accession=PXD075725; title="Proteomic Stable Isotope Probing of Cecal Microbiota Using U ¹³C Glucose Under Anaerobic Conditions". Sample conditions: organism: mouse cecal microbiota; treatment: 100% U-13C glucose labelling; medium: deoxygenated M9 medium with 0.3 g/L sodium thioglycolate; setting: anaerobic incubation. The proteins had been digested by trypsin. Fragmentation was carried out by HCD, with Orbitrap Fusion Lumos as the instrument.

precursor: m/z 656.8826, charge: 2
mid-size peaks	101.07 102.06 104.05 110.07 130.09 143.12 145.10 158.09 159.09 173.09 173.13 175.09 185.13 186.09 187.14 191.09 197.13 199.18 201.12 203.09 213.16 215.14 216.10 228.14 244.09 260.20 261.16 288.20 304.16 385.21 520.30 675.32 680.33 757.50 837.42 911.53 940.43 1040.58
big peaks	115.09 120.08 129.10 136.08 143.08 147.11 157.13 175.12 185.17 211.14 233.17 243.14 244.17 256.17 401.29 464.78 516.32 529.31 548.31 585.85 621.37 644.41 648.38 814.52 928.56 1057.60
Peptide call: AAIENGLKDIIR
Assignment confidence: secure, 99%
Precursor error: -0.3 ppm | Explained intensity: 54% | Backbone bonds with an ion: 11 of 11 | Precursor neutral mass: 1311.751 Da | Residues the ladder does not order: none
What each peak is:
ion	m/z
y8	928.56
y1	175.12
y10++	585.85
y9	1057.60
y7	814.52
y3	401.29
y9++	529.31
b2	143.08
y8++	464.78
y5	644.41
int. AI-CO	157.13
y4	516.32
int. IE	243.14
b3	256.17
a2	115.09
p-NH3++	648.38
y11++	621.37
int. IE-CO	215.14
y9-H2O++	520.30
y9-NH3	1040.58
y8-NH3	911.53
int. AI	185.13
y1-NH3	158.09
y6	757.50
b4	385.21
E immonium	102.06
y2	288.20
int. EN-CO	216.10
int. EN	244.09